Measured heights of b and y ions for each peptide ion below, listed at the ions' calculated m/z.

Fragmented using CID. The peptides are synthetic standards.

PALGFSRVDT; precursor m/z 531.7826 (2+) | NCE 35
169.097 24 b2
235.092 3 y2
282.181 19 b3
339.203 9 b4
365.206 7 b7++
391.196 1 y7++
414.740 8 b8++
447.738 7 y8++
472.253 85 b9++
483.256 3 y9++
486.271 18 b5
490.262 8 y4
573.303 3 b6
577.294 33 y5
724.362 31 y6
729.404 7 b7
781.384 100 y7
828.473 11 b8
894.468 85 y8
943.500 8 b9
965.505 20 y9

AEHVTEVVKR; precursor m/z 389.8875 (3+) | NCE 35
175.119 4 y1
201.087 11 b2
251.179 17 y4++
303.214 8 y2
338.146 10 b3
366.224 18 y6++
383.690 20 b7++
402.282 11 y3
415.758 34 y7++
437.214 3 b4
484.288 100 y8++
501.351 6 y4
548.809 4 y9++
630.393 3 y5
667.305 7 b6
731.441 6 y6
766.373 3 b7

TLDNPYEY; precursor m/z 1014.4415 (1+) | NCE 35
444.209 4 b4
474.187 2 y3
541.262 4 b5
571.240 67 y4
685.283 17 y5
704.325 17 b6
800.310 6 y6
833.368 100 b7